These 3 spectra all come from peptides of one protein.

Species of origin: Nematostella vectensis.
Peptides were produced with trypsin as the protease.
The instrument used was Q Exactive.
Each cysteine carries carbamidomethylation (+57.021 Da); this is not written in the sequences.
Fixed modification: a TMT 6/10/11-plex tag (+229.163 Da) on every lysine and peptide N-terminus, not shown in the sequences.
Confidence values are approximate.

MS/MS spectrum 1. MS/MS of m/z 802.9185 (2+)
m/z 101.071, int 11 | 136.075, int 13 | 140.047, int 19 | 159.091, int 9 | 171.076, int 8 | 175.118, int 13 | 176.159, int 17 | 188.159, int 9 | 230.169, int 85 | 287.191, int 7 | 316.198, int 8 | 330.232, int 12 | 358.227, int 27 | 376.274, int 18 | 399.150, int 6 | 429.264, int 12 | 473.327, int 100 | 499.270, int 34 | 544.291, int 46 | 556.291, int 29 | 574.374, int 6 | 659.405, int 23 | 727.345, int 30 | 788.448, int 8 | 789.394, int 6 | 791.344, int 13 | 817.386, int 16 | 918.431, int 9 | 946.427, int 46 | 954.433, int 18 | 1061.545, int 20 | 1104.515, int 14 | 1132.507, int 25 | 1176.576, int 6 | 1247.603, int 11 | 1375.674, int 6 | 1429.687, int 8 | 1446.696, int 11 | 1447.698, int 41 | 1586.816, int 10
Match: QADGSEEWPK (0.99)
Assignments:
- 101.07: Q immonium
- 159.09: W immonium
- 230.17: intact tag
- 330.23: a1
- 358.23: b1
- 376.27: y1
- 429.26: b2
- 473.33: y2
- 544.29: b3
- 659.41: y3
- 788.45: y4
- 789.39: a6
- 817.39: b6
- 918.43: a7
- 946.43: b7
- 1061.55: y7
- 1104.52: a8
- 1132.51: b8
- 1176.58: y8
- 1247.60: y9

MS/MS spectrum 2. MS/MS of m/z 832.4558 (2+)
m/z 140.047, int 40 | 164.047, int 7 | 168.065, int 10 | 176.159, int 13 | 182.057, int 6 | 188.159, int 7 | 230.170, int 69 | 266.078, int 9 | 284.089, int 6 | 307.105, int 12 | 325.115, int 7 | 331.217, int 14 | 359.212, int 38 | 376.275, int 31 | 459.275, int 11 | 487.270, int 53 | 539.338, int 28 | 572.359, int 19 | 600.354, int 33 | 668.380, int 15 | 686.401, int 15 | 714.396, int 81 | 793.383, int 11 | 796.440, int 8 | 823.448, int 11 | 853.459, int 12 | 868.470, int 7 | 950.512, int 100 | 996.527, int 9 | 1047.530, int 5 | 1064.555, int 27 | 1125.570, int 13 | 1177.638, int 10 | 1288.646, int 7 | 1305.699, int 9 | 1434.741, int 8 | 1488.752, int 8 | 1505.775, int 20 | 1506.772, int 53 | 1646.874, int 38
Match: EQLNPGQEYK (0.99)
Assignments:
- 230.17: intact tag
- 331.22: a1
- 359.21: b1
- 376.28: y1
- 459.28: a2
- 487.27: b2
- 539.34: y2
- 572.36: a3
- 600.35: b3
- 668.38: y3
- 686.40: a4
- 714.40: b4
- 796.44: y4
- 823.45: p-H2O++
- 853.46: y5
- 868.47: b6
- 950.51: y6
- 996.53: b7
- 1047.53: y7-NH3
- 1064.56: y7
- 1125.57: b8
- 1177.64: y8
- 1305.70: y9

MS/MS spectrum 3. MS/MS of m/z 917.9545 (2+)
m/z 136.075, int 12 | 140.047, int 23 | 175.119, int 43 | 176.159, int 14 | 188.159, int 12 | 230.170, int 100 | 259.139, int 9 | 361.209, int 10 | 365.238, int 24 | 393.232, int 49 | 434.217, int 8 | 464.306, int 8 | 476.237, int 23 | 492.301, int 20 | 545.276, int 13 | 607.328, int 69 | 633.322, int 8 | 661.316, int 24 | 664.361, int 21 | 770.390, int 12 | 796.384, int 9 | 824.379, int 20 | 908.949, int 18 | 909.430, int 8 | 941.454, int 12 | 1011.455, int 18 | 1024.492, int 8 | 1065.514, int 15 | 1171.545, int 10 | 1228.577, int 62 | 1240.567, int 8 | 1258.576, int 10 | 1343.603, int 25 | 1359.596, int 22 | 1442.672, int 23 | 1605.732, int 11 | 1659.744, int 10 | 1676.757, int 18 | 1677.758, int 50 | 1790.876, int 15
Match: YVDYGNTESLSTTR (0.99)
Assignments:
- 136.08: Y immonium
- 175.12: y1
- 230.17: intact tag
- 259.14: y2-NH3
- 365.24: a1
- 393.23: b1
- 464.31: a2
- 492.30: b2
- 607.33: b3
- 664.36: y6
- 770.39: b4
- 908.95: p-H2O++
- 941.45: b6
- 1024.49: b7-H2O
- 1065.51: y10
- 1171.55: b8
- 1228.58: y11
- 1240.57: b9-H2O
- 1258.58: b9
- 1343.60: y12
- 1442.67: y13

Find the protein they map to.
Tudor domain-containing protein (NEMVEDRAFT_v1g245679, A7SJJ0).